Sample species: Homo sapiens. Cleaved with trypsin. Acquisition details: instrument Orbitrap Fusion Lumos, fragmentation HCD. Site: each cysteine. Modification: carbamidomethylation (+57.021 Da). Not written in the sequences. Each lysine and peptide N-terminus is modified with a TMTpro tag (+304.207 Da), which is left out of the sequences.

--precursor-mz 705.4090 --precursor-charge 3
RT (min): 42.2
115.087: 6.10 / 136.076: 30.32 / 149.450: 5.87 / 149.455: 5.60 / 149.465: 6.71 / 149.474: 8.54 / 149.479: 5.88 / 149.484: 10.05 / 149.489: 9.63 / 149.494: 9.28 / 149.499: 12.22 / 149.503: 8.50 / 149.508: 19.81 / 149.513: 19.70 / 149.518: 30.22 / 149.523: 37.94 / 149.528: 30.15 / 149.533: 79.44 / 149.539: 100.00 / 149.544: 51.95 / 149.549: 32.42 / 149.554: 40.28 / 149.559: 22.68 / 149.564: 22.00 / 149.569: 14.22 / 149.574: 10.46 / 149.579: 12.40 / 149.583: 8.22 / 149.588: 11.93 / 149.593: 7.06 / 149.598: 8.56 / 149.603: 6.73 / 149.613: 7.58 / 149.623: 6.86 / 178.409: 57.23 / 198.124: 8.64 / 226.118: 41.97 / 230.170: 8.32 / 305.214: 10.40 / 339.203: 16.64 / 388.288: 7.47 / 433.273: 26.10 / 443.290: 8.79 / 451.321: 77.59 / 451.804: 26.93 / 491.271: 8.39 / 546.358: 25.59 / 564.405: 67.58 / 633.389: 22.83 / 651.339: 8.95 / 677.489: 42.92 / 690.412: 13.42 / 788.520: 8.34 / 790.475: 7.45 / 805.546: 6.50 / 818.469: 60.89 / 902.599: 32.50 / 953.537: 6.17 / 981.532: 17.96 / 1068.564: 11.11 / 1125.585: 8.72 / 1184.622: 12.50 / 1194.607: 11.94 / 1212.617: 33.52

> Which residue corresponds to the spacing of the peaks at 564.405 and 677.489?
Difference 113.084, in line with leucine or isoleucine (L/I) (residue mass 113.084).

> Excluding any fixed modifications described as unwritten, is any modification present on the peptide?
No, there is none to report.

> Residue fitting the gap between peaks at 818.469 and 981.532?
gap=163.063; residue=tyrosine (Y); residue mass=163.063

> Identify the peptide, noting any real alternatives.
QISGQYSGSPQLLK (very strong)

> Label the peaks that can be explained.
136.076 (Imm-Y) | 305.214 (cleaved tag) | 339.203 (int. PQL) | 433.273 (b1) | 443.290 (y5-NH3++) | 451.321 (y1) | 451.804 (y5++) | 546.358 (b2) | 564.405 (y2) | 633.389 (b3) | 677.489 (y3) | 690.412 (b4) | 788.520 (y4-NH3) | 790.475 (a5) | 805.546 (y4) | 818.469 (b5) | 902.599 (y5) | 953.537 (a6) | 981.532 (b6) | 1068.564 (b7) | 1125.585 (b8) | 1184.622 (a9) | 1194.607 (b9-H2O) | 1212.617 (b9)

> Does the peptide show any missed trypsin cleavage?
There are none.